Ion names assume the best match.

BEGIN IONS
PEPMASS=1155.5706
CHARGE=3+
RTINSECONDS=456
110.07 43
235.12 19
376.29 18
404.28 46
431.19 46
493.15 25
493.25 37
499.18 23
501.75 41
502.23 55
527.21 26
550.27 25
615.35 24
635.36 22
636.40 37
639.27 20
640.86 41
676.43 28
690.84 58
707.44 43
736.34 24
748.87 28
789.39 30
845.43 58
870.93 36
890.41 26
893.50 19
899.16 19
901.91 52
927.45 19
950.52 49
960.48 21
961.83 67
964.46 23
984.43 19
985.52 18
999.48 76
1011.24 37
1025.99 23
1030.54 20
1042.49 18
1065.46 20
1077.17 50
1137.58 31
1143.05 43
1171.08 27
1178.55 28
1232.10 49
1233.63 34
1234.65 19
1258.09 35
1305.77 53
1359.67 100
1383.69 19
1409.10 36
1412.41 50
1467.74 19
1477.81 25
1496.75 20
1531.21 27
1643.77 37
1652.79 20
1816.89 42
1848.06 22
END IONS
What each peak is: 636.40 = y3+, 707.44 = y4+, 893.50 = y6+, 950.52 = y7+, 1233.63 = y10+, 1467.74 = y12+, 1531.21 = y26++, 404.28 = b1+, 845.43 = b4+, 1359.67 = b9+, 1496.75 = b10+, 748.87 = b10++, 870.93 = b12++, 999.48 = b15++, 1258.09 = b20++, 927.45 = y16-H2O++, 1025.99 = b16-H2O++, 376.29 = a1+, 431.19 = int PFGE, 499.18 = int YYDG, 502.23 = int PFGEA, 527.21 = int PADGAD, 110.07 = imm H
Candidate sequences: {"(+304.21)-VYYDGTVEQHPFGEAAYPADGADAGQK(+304.21)": "probable"}
Calculated monoisotopic mass: 3463.6818 Da
Precursor mass error: +2.4 ppm
Explained intensity: 41%
Backbone bonds with an ion: 11 of 26
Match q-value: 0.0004
Order not fixed by the main ion series: Y2-D4, G5-Q9, P11-F12, G13-A15, A16-Y17, P18-D20, A22-D23, G25-K27

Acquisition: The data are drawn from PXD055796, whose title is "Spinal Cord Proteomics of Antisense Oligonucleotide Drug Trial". The sample under study is from Homo sapiens. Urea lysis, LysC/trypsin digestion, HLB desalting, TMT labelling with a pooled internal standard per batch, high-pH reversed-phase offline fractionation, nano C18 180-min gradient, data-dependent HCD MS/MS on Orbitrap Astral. Sample details: run type: fraction series; material: spinal cord tissue; extract: high-pH reversed-phase peptide fraction; fraction: 60. Cleaved with trypsin. Fragmentation by HCD; spectra measured on Orbitrap Astral.